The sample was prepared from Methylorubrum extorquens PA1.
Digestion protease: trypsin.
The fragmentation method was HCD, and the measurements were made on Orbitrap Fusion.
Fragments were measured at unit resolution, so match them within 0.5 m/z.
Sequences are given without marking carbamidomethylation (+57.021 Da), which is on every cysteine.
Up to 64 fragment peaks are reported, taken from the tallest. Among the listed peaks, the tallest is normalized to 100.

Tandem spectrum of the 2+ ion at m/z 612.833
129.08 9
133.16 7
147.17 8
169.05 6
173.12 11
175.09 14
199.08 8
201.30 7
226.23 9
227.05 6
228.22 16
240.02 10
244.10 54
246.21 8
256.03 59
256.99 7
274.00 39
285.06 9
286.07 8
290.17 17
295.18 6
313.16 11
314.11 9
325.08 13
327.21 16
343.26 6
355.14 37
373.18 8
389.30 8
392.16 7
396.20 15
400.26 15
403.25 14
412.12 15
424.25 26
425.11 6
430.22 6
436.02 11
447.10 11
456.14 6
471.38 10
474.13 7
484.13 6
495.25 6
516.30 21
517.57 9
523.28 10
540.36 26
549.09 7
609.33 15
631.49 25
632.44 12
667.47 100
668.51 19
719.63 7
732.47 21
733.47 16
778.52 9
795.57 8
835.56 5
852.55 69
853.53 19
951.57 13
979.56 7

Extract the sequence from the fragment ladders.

A neutral mass of 1223.651 Da follows from the precursor at m/z 612.833 with charge 2+.

With water plus a proton (19.018) as the starting point, the y ladder from the C-terminus reads:
y1 147.17: +128.15 = K/Q
y2 244.10: +96.93 = P
y3 343.26: +99.16 = V
y4 400.26: +57.00 = G
y5 471.38: +71.12 = A
y7 667.47: +196.09 = a gap that could be P + V
y8 795.57: +128.10 = K/Q
y9 852.55: +56.98 = G
y10 951.57: +99.02 = V
Between the last y ion and the whole peptide (MH+): 273.09 = a gap that could be C(+57.02) + L/I, or S + W

b ladder as read from the N-terminus, with a proton (1.007) as the base:
b2 173.12: +172.11 = a gap that could be A + T, or D + G
b3 274.00: +100.88 = T
b4 373.18: +99.18 = V
b5 430.22: +57.04 = G

Result: {172.11}TVG(K/Q){196.09}AGVP(K/Q), incomplete where a mass is shown.

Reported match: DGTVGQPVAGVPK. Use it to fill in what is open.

Gap 172.11 -> DG (172.048)
Gap 196.09 -> PV (196.121)
Total: 1223.651 Da calculated, 1223.651 Da from the precursor.

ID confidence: 99%
Peak annotations:
667.47 → y7
852.55 → y9
256.03 → b3-H2O
244.10 → y2
274.00 → b3
355.14 → b4-H2O
668.51 → y7 13C
853.53 → y9 13C
400.26 → y4
412.12 → b5-H2O
951.57 → y10
173.12 → b2
471.38 → y5
129.08 → y1-H2O
226.23 → y2-H2O
246.21 → a3
147.17 → y1
373.18 → b4
795.57 → y8
343.26 → y3
430.22 → b5
835.56 → y9-NH3